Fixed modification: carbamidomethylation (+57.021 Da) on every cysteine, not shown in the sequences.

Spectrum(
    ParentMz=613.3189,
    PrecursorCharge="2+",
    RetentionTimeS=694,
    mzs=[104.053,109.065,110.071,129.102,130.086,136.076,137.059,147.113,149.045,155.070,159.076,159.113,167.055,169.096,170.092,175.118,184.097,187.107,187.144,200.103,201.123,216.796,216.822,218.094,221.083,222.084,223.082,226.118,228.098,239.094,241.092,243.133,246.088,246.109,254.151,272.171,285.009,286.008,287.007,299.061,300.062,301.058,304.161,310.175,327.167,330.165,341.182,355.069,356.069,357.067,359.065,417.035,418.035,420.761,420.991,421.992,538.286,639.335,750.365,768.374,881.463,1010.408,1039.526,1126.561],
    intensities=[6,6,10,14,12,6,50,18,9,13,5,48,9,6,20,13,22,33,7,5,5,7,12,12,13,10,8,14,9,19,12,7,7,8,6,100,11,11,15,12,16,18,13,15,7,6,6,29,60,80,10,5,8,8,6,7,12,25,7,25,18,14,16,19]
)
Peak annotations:
| m/z | ion |
|---|---|
| 147.113 | y(1) +K |
| 310.175 | y(2) +Y |
| 538.286 | y(3) +K(succ) |
| 639.335 | y(4) +T |
| 768.374 | y(5) +E |
| 881.463 | y(6) +L |
| 1039.526 | y(8) +GT |
| 1126.561 | y(9) +S |
| 187.107 | b(2) +VS |
| 129.102 | y(1)-H2O |
| 130.086 | y(1)-NH3 |
| 750.365 | y(5)-H2O |
| 169.096 | b(2)-H2O |
| 226.118 | b(3)-H2O |
| 327.167 | b(4)-H2O |
| 159.113 | a(2) |
| 228.098 | internal SGT-H2O |
| 246.109 | internal SGT |
| 136.076 | immonium Y |
Assignment: VSGTLETK(succ)YK (almost certain)
Error: -0.4 ppm; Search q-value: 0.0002; From protein: Non-selective voltage-gated ion channel VDAC2 (Vdac2, Q60930); Organism: Mus musculus

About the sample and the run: Taxonomy: Mus musculus. Conditions of this sample: strain: C57BL/6; material: brain tissue; treatment: sham (saline injection); time: 3 days after surgery; extract: succinyllysine-enriched peptides. Protease used: trypsin. How were the spectra acquired? On Q Exactive HF, using HCD.